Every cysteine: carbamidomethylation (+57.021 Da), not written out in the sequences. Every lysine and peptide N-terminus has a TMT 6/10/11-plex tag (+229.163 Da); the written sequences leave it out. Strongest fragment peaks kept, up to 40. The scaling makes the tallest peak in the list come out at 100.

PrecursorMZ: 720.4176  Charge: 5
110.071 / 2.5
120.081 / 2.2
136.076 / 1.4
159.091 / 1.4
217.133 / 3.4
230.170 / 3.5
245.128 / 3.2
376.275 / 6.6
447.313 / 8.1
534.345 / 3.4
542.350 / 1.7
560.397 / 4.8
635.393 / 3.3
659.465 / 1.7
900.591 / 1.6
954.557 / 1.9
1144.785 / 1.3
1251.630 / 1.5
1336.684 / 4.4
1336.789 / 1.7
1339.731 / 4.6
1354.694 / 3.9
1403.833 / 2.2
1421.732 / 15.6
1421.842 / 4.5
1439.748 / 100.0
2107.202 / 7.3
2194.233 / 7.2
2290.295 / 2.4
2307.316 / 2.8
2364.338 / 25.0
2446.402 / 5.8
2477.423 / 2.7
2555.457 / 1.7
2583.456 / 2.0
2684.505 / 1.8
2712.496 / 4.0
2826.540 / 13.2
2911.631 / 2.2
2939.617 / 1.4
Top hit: KVVDNTTAKEFADSLGIPFLETSAK, probability 90%
Formula: C152[13C]16H273N33[15N]4O48; Calculated monoisotopic mass: 3597.0477 Da; Error: +1.1 ppm; Intensity explained: 28%; Backbone bonds with an ion: 10 of 24; Observed mass: 3597.052 Da
Fragment assignments: 120.081 [imm. F] | 230.170 [cleaved tag] | 376.275 [y1] | 447.313 [y2] | 534.345 [y3] | 635.393 [y4] | 900.591 [b4] | 2107.202 [b13] | 2194.233 [b14] | 2290.295 [b15-NH3] | 2307.316 [b15] | 2364.338 [b16] | 2477.423 [b17]

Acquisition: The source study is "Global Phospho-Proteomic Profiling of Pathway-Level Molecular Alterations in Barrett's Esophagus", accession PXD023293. Sample origin: Homo sapiens. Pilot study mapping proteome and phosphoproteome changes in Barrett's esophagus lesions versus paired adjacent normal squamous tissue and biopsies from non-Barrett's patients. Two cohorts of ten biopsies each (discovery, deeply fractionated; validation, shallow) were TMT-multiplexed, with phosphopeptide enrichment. Experimental condition: material: esophageal biopsy; multiplexed: Barrett's esophagus, paired adjacent normal and non-Barrett's control biopsies. Protease used: trypsin. The mass spectrometer was Q Exactive HF-X. Fragments with a clear isotope pattern were recalculated as singly charged ions.